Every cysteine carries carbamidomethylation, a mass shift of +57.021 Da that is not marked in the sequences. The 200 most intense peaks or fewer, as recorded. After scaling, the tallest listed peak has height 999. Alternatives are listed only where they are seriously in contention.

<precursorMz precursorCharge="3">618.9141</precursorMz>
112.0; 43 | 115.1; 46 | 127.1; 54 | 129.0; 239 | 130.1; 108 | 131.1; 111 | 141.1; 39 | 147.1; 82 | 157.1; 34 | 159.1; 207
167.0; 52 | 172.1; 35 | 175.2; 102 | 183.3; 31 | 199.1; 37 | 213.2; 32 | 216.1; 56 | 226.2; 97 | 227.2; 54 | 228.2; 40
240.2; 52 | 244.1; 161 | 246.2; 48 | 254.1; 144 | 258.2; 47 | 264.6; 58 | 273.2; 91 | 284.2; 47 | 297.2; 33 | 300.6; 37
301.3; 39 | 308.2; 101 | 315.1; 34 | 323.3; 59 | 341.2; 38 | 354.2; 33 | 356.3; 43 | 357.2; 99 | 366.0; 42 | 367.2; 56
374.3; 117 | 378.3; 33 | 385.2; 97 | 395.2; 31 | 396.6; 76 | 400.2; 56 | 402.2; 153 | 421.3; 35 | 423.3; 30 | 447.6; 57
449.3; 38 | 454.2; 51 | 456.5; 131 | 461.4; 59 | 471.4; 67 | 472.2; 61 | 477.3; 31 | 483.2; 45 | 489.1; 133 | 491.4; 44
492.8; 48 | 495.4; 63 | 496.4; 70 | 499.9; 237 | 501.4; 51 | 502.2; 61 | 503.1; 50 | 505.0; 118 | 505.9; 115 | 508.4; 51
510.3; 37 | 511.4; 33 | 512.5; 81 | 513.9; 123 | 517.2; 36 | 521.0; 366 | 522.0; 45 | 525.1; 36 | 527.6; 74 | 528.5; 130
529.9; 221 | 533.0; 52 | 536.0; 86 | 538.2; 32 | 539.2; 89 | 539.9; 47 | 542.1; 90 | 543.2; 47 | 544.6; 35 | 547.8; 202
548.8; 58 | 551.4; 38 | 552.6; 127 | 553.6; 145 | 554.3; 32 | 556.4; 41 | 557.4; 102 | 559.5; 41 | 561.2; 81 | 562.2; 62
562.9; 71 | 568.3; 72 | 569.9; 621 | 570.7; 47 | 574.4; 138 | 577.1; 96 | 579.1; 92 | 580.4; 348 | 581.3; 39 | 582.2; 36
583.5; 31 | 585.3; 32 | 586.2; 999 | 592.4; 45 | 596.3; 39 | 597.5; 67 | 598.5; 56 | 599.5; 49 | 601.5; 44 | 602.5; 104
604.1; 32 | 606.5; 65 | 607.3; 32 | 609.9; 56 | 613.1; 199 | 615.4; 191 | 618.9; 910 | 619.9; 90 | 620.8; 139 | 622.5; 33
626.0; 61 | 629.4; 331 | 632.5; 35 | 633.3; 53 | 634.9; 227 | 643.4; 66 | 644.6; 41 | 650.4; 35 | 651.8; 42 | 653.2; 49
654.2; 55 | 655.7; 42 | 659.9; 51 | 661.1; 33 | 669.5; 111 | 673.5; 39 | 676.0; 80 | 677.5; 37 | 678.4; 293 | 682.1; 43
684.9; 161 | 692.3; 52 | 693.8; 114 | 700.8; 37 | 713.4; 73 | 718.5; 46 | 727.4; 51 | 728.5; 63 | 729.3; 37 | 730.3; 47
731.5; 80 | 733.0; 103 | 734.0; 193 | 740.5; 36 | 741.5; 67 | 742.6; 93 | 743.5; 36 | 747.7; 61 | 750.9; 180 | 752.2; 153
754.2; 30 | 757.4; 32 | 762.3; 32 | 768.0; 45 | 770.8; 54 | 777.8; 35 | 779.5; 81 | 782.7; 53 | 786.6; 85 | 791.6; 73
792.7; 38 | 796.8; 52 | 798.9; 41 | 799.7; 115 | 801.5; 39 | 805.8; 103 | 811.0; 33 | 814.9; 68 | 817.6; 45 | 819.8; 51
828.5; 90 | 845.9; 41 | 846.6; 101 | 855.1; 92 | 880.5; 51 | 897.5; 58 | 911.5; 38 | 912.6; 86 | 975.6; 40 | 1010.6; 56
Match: TGNESGSNLS(+79.97)DS(+79.97)GSVKR
Match probability: 50%
Other contenders: TGNESGSNLS(+79.97)DSGS(+79.97)VKR [45%]
Protein match: CAP-Gly domain-containing linker protein 2 (CLIP2, Q9UDT6) | Species: Homo sapiens
Annotation, assuming the first: a2 = 131.1, b2 = 159.1, y1 = 175.2, b3 = 273.2, b8^2 = 374.3, b4-17 or y3-17 = 385.2, b4 or y3 = 402.2, b5 or y4 = 489.1, precursor-98^3 = 586.2, precursor-18^3 = 613.1, y6-98 or b7-18 = 615.4, b7 = 633.3, b13-98^2 or y12-98^2 = 634.9, b14-98^2 or y13-98^2 = 678.4, y6 = 713.4, y7 or y16-98^2 = 828.5

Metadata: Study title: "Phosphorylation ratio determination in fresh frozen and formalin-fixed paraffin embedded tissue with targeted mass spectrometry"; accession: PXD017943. Sample: Homo sapiens. The sample: material: fresh frozen brain tissue; clinical group: glioblastoma multiforme. The instrument used was Orbitrap Fusion Lumos. Fragments were measured at unit resolution, so match them within 0.5 m/z.